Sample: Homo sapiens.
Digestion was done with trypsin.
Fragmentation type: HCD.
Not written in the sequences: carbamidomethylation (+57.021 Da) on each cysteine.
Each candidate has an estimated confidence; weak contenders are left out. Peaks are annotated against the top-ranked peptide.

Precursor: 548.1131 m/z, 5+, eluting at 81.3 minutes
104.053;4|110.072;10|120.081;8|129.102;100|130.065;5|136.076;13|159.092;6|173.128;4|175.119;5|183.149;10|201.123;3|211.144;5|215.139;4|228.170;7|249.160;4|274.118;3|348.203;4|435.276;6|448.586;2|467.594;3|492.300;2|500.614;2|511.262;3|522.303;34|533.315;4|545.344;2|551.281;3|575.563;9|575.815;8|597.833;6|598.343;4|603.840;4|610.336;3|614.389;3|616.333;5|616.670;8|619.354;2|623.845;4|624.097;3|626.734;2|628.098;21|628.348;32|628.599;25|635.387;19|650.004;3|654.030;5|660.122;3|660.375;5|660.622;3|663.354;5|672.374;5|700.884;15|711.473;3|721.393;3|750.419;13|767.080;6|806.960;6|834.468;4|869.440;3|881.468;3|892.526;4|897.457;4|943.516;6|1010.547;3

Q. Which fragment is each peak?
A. 110.07 imm(H), 120.08 imm(F), 136.08 imm(Y), 159.09 imm(W), 175.12 y1+, 211.14 b2-NH3+, 228.17 b2+, 348.20 int PLH, 435.28 y3+, 448.59 y12+++, 467.59 y13+++, 500.61 y14+++, 522.30 y4+, 603.84 y11++, 619.35 b10++, 635.39 y5+, 660.38 b11-NH3++, 672.37 y12++, 700.88 y13++, 721.39 y19+++, 750.42 y14++, 767.08 y20+++, 806.96 y15++, 892.53 y8+, 943.52 y17++

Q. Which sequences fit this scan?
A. VKPLHYISWLVGHEGKGSILSFLR, 99%

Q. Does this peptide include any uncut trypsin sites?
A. The enzyme failed to cut after K16, giving a count of 1.